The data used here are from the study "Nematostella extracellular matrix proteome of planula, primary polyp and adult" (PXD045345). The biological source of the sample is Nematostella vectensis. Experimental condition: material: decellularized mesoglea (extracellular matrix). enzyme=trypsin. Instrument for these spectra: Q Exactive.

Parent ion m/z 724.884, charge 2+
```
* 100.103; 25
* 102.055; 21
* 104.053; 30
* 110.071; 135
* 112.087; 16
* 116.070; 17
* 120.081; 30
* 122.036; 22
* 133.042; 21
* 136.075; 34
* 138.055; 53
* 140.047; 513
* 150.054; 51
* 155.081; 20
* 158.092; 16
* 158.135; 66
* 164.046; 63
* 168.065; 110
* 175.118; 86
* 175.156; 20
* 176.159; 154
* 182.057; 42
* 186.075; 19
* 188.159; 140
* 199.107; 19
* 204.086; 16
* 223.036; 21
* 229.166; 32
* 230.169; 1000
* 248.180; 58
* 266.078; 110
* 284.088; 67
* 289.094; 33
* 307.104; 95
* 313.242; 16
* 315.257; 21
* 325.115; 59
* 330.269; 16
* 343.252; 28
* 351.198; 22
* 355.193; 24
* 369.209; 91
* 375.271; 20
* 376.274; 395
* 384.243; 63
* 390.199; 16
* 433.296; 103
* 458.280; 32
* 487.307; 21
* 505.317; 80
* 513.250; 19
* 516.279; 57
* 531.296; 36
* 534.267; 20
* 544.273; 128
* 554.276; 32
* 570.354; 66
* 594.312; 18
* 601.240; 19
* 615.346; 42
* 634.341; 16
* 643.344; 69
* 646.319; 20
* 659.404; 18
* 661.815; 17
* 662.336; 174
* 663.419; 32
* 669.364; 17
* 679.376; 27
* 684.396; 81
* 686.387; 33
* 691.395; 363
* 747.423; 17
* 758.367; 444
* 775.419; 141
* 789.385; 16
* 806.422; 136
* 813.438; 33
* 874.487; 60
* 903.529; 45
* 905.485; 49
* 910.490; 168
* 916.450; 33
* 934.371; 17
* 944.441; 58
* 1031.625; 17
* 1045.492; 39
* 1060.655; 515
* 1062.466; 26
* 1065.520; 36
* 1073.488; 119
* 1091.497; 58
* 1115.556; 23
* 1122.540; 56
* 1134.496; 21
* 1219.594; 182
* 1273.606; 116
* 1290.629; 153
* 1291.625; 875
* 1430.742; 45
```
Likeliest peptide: [+229.1629]-PGC[+57.0215]VDWEK[+229.1629] (high)
Modifications: a TMT 6/10/11-plex tag on the N-terminus, carbamidomethylation on C3 and a TMT 6/10/11-plex tag on K8; Molecular formula: C59[13C]8H103N13[15N]2O18S; Theoretical neutral mass: 1447.7535 Da; Matched intensity: 36%; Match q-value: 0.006; From protein: Uncharacterized protein (NEMVEDRAFT_v1g167354, A7S7E1); Neutral mass: 1447.753 Da; Order taken from the database: none
Peak labels:
376.274  y1
505.317  y2
691.395  y3
806.422  y4
905.485  y5
1065.520  y6
1122.540  y7
384.243  b2
544.273  b3
643.344  b4
758.367  b5
944.441  b6
1073.488  b7
487.307  y2-H2O
516.279  a3
615.346  a4
916.450  a6
1045.492  a7
102.055  imm E
133.042  imm C(cam)
230.169  whole tag